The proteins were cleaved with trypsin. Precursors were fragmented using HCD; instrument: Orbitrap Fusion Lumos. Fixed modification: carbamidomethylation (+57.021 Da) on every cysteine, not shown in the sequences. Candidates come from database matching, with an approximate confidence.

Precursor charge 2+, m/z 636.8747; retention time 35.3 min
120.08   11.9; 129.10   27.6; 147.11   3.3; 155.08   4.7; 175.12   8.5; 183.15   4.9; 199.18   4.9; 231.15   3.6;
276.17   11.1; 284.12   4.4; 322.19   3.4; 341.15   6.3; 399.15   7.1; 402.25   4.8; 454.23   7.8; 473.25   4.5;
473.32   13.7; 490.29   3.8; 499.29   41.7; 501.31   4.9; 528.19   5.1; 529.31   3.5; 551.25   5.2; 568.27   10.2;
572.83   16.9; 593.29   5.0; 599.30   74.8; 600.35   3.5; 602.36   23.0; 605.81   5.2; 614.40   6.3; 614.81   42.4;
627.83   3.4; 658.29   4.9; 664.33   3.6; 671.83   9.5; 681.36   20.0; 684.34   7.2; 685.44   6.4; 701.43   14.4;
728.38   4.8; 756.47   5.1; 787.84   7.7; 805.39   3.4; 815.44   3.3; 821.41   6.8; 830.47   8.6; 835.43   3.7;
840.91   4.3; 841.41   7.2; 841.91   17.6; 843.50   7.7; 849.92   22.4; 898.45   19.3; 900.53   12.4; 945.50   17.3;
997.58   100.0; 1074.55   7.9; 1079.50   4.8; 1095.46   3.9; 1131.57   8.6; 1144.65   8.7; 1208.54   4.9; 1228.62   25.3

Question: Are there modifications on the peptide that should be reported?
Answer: No modifications to list.

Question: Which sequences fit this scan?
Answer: KFPGSAALVGAVR (confidence 0.99)

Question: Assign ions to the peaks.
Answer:
Imm-F 120.08
y1 175.12
b2 276.17
y4 402.25
y11-H2O²⁺ 490.29
y11²⁺ 499.29
y5 501.31
y12²⁺ 572.83
y6 614.40
y7 685.44
y8 756.47
y9 843.50
y10 900.53
y11 997.58
y12 1144.65

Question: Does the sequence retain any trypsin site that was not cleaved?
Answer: 1, on the C-terminal side of K1.